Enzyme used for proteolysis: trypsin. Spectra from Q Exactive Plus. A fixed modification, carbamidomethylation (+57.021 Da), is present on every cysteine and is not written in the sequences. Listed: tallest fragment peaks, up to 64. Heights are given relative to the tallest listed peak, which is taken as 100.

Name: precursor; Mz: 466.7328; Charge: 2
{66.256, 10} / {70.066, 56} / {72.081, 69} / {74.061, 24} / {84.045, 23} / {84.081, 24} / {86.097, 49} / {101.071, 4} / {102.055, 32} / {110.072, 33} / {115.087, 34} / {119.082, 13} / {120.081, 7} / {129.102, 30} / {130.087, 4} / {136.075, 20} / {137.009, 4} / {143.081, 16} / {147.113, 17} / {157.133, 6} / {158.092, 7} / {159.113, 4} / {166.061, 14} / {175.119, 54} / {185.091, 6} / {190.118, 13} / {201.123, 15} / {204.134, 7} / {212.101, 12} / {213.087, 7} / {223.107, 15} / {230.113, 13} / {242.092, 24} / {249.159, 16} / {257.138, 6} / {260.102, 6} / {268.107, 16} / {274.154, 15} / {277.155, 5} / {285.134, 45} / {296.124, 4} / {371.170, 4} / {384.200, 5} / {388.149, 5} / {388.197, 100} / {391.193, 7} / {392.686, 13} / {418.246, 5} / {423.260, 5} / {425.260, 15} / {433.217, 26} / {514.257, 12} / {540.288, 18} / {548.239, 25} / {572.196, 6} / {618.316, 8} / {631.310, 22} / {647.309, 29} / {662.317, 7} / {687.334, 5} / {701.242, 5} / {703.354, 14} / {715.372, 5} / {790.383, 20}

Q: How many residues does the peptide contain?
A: Peptide length = 8 residues.

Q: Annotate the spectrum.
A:
- 175.119: y1 +R
- 425.260: y3 +LH
- 540.288: y4 +D
- 703.354: y5 +Y
- 790.383: y6 +S
- 143.081: b2 +AA
- 230.113: b3 +S
- 158.092: y1-NH3
- 212.101: b3-H2O
- 115.087: a2
- 86.097: immonium L/I
- 110.072: immonium H
- 136.075: immonium Y

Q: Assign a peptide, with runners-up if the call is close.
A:
#1 AASYDLHR [98%]

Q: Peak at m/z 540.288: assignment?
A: Ion: y4. m/z: 540.288. Corresponds to the last 4 residues (DLHR), charge 1+.

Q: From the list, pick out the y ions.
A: y1, y3, y4, y5 and y6.

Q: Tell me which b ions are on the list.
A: b2 and b3.